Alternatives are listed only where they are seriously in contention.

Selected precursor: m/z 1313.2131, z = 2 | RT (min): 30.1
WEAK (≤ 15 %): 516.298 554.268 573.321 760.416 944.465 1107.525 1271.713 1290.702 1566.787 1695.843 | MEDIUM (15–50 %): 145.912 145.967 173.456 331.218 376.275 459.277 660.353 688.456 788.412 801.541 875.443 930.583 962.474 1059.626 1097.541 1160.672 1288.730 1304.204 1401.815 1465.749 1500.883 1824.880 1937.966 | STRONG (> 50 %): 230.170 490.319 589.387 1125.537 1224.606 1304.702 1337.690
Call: [TMT6plex]-TQGGSQSSYVLQTEELVVNK[TMT6plex]
Confidence: firm
Calculated monoisotopic mass: 2624.4063 Da
Share of listed intensity explained: 94%
Bonds covered: 19 of 19
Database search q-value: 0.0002
From protein: Semenogelin-2 (SEMG2, Q02383)
Position in protein: 186-205
Organism: Homo sapiens
Measured neutral mass: 2624.412 Da
Assigned peaks: {"cleaved tag": 230.170, "b_1": 331.218, "y_1": 376.275, "b_2": 459.277, "y_2": 490.319, "b_3": 516.298, "b_4": 573.321, "y_3": 589.387, "b_5": 660.353, "y_4": 688.456, "a_6": 760.416, "b_6": 788.412, "y_5": 801.541, "b_7": 875.443, "y_6": 930.583, "b_8-18": 944.465, "b_8": 962.474, "y_7": 1059.626, "a_9": 1097.541, "b_9-18": 1107.525, "b_9": 1125.537, "y_8": 1160.672, "b_10": 1224.606, "y_9-17": 1271.713, "y_9": 1288.730, "precursor-18^2+": 1304.204, "precursor-17^2+": 1304.702, "b_11": 1337.690, "y_10": 1401.815, "b_12": 1465.749, "y_11": 1500.883, "b_13": 1566.787, "b_14": 1695.843, "b_15": 1824.880, "b_16": 1937.966}

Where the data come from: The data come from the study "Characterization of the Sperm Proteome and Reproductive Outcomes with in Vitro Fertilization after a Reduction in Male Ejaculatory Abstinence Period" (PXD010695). The analysed material came from Homo sapiens. Conditions of this sample: material: sperm from semen; clinical group: normal. The protease used was trypsin. Fragment spectra were generated by HCD and measured on Orbitrap Fusion.